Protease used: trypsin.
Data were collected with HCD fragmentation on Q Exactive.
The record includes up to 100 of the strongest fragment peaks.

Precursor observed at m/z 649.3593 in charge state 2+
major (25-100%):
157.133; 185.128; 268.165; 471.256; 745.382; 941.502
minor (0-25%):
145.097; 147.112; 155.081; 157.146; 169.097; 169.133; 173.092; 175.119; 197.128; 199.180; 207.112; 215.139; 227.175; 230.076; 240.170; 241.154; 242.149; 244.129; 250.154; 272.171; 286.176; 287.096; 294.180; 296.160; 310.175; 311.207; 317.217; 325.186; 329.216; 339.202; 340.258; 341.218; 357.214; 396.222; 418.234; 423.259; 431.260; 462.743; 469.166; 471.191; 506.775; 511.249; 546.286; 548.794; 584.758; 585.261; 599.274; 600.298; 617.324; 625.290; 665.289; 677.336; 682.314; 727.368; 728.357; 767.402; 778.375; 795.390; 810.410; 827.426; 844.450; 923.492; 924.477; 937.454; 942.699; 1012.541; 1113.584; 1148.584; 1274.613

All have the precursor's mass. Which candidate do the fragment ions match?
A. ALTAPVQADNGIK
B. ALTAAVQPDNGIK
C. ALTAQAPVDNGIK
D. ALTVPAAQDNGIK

The answer is A. Matched b and y ions per candidate: 15 for A, 12 for B, 12 for C and 10 for D.

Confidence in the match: confident, 99%
Peak annotations:
* 145.097 = int TA-CO
* 147.112 = y1
* 155.081 = int TA-H2O
* 157.133 = a2
* 169.097 = int AP
* 169.133 = int PV-CO
* 173.092 = int TA
* 185.128 = b2
* 197.128 = int PV
* 215.139 = int LT
* 230.076 = int DN
* 268.165 = b3-H2O
* 286.176 = b3
* 287.096 = int DNG
* 317.217 = y3
* 325.186 = int PVQ
* 329.216 = a4
* 339.202 = b4-H2O
* 357.214 = b4
* 396.222 = int APVQ
* 431.260 = y4
* 462.743 = y9-NH3++
* 471.256 = y9++
* 506.775 = y10++
* 511.249 = int PVQAD
* 546.286 = y5
* 600.298 = y6-NH3
* 617.324 = y6
* 625.290 = int PVQADN
* 727.368 = y7-H2O
* 728.357 = y7-NH3
* 745.382 = y7
* 827.426 = y8-NH3
* 844.450 = y8
* 923.492 = y9-H2O
* 924.477 = y9-NH3
* 941.502 = y9
* 1012.541 = y10
* 1113.584 = y11